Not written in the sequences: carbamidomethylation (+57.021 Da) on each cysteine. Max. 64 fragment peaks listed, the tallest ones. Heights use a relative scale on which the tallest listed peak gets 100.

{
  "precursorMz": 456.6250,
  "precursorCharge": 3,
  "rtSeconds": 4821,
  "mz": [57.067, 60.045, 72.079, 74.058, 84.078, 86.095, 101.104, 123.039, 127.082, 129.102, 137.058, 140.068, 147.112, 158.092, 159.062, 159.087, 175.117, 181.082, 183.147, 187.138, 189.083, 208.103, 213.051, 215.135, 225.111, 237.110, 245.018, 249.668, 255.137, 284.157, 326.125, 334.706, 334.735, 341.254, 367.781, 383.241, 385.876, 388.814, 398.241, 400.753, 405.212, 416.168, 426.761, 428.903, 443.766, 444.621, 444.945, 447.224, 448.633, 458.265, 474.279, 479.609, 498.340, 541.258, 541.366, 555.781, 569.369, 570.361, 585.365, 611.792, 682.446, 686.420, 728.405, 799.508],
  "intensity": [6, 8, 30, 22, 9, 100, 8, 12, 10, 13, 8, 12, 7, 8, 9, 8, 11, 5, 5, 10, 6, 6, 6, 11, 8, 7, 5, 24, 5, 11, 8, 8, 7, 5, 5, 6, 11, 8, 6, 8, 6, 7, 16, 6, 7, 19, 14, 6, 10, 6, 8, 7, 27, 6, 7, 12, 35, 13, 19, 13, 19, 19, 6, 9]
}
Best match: KIDLVITSPLLR - 0.90
PTMs: none | Molecular formula: C63H114N16O17 | Monoisotopic mass: 1366.8548 Da | Error: -1.2 ppm | Backbone bonds with an ion: 5 of 11 | Protein: Phosphoglycerate mutase-like protein 1 (L484_025537, W9SDF5) | Order not fixed by the main ion series: K1-V5, P9-L11
Peak annotations: imm. L/I (86.095); b(5) (569.369); imm. V (72.079); y(4) (498.340); y(6) (686.420); b(6) (682.446); y(5) (585.365); b(8)-H2O^2 (426.761); y(1) (175.117); y(7) (799.508); y(6)-H2O^2 (334.706); imm. S (60.045); y(1)-NH3 (158.092); b(7)-H2O^2 (383.241)

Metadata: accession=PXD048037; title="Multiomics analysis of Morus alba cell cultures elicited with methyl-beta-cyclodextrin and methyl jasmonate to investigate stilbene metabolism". The biological source of the sample is Morus alba. Digest: trypsin. Fragmentation was carried out by CID, with 6550 iFunnel Q-TOF LC/MS as the instrument.